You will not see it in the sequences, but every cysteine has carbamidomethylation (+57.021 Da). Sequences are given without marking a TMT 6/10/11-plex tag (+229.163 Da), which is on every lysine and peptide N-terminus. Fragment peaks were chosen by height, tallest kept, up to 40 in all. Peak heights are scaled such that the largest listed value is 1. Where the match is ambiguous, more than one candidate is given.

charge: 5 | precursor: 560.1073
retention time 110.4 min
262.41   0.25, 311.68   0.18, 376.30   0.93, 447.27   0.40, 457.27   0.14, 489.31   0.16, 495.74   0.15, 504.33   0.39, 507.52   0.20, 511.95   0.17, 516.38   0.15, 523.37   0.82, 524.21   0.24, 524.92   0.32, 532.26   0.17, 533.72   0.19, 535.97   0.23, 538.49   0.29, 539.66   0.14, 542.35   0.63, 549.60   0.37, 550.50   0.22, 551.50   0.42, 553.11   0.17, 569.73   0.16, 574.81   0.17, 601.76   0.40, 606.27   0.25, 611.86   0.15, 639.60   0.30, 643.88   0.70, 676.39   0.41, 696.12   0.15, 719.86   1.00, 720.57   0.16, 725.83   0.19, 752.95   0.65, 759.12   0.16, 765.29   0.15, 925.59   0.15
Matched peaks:
mz,ion
376.30,y1 +K
523.37,y2 +F
262.41,y2++
311.68,y3++ +V
574.81,b6++
639.60,b7++ +E
696.12,b8++ +L
752.95,b9++ +N
925.59,b12++ +TDE
524.21,y2 isotope
Sequence: EKFEGVELNTDEPPMVFK
Confidence: 99%
Chemical formula: C119[13C]12H205N24[15N]3O37S; Mass error: -0.8 ppm; Bonds covered: 8 of 17; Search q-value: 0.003; Source protein: Ubiquitin carboxyl-terminal hydrolase 14 (USP14, P54578)

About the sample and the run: The sample under study is from Homo sapiens. Sample conditions: fraction: 5. Proteolysis: trypsin. Instrument: Orbitrap Fusion Lumos; fragmentation: CID. MS2 resolution: low (0.5 m/z tolerance).